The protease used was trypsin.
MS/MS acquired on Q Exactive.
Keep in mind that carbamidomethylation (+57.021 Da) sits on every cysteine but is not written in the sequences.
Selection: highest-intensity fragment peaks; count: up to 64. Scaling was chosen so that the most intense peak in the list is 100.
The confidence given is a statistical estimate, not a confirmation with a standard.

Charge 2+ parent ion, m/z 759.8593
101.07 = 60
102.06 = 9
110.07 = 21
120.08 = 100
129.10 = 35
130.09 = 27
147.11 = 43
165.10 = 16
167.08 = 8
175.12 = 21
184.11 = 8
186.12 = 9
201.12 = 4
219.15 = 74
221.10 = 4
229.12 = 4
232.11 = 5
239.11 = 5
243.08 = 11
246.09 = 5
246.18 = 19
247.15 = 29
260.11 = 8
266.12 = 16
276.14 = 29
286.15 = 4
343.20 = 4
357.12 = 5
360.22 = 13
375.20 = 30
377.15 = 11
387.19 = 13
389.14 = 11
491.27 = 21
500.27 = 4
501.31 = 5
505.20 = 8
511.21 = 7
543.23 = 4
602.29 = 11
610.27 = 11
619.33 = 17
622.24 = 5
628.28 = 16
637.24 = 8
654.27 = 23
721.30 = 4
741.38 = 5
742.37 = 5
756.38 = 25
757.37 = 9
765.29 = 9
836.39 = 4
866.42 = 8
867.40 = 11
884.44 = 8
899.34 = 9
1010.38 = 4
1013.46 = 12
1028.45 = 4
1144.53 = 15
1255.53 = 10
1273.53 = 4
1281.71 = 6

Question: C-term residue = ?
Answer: Lysine [K].

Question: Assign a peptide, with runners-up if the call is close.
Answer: VFQMEQHQMNVK
Confidence in the match: firm, 99%

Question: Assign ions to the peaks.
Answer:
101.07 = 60 [Q immonium]
102.06 = 9 [E immonium]
110.07 = 21 [H immonium]
120.08 = 100 [F immonium]
129.10 = 35 [y1-H2O+]
130.09 = 27 [y1-NH3+]
147.11 = 43 [y1+]
165.10 = 16 [unassigned]
167.08 = 8 [unassigned]
175.12 = 21 [unassigned]
184.11 = 8 [unassigned]
186.12 = 9 [unassigned]
201.12 = 4 [unassigned]
219.15 = 74 [a2+]
221.10 = 4 [unassigned]
229.12 = 4 [unassigned]
232.11 = 5 [int(QM-CO)]
239.11 = 5 [unassigned]
243.08 = 11 [unassigned]
246.09 = 5 [int(MN)]
246.18 = 19 [y2+]
247.15 = 29 [b2+]
260.11 = 8 [int(QM)]
266.12 = 16 [int(QH)]
276.14 = 29 [int(FQ)]
286.15 = 4 [unassigned]
343.20 = 4 [y3-NH3+]
357.12 = 5 [unassigned]
360.22 = 13 [y3+]
375.20 = 30 [b3+]
377.15 = 11 [unassigned]
387.19 = 13 [unassigned]
389.14 = 11 [unassigned]
491.27 = 21 [y4+]
500.27 = 4 [unassigned]
501.31 = 5 [unassigned]
505.20 = 8 [unassigned]
511.21 = 7 [int(HQMN)]
543.23 = 4 [unassigned]
602.29 = 11 [y5-NH3+]
610.27 = 11 [unassigned]
619.33 = 17 [y5+]
622.24 = 5 [unassigned]
628.28 = 16 [unassigned]
637.24 = 8 [unassigned]
654.27 = 23 [unassigned]
721.30 = 4 [unassigned]
741.38 = 5 [unassigned]
742.37 = 5 [unassigned]
756.38 = 25 [y6+]
757.37 = 9 [unassigned]
765.29 = 9 [unassigned]
836.39 = 4 [unassigned]
866.42 = 8 [unassigned]
867.40 = 11 [unassigned]
884.44 = 8 [y7+]
899.34 = 9 [unassigned]
1010.38 = 4 [unassigned]
1013.46 = 12 [unassigned]
1028.45 = 4 [unassigned]
1144.53 = 15 [y9+]
1255.53 = 10 [b10-H2O+]
1273.53 = 4 [unassigned]
1281.71 = 6 [unassigned]

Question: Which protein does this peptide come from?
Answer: Transcriptional repressor rco-1 (rco-1, P78706), residues 59 to 70.